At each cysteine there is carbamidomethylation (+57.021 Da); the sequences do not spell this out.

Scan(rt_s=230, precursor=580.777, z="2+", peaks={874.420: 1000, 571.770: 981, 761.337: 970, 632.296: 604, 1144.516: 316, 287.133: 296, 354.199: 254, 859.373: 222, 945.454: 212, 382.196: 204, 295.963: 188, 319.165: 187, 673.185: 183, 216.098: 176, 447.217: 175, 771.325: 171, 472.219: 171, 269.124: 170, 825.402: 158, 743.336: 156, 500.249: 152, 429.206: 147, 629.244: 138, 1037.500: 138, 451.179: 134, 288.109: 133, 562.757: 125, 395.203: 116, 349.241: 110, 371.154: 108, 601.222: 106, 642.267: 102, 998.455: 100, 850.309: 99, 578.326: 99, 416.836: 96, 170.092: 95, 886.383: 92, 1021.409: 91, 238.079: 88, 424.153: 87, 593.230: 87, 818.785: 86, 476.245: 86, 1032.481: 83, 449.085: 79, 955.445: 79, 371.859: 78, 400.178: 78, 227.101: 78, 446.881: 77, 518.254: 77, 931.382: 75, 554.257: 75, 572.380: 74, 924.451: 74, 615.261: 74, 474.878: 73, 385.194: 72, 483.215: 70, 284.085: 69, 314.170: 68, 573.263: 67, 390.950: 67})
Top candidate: QSAIENAQGDK
Reliability: 0.99
Mods: none | Precursor neutral mass: 1159.539 Da
Interpreted peaks:
  874.420 y8
  571.770 precursor-H2O(2+)
  761.337 y7
  632.296 y6
  287.133 b3
  945.454 y9
  216.098 b2
  447.217 y4
  269.124 b3-H2O
  429.206 y4-H2O
  1032.481 y10
  518.254 y5
  314.170 AIE internal

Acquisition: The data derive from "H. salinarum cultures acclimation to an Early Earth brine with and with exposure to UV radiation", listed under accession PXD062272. Organism of origin: Halobacterium salinarum NRC-1. Cell envelopes isolated by ultracentrifugation and sucrose gradient; proteins isolated by methanol/chloroform/water extraction, then reduced, alkylated, trypsin-digested and C18-desalted; reversed-phase UHPLC on ESI-Q-TOF (maXis II), positive mode, data-dependent MS/MS. Experimental condition: strain: NRC-1; material: cell envelope extract; extract: cell envelope proteins, tryptic digest. Protease: trypsin. The measurements were made on maXis.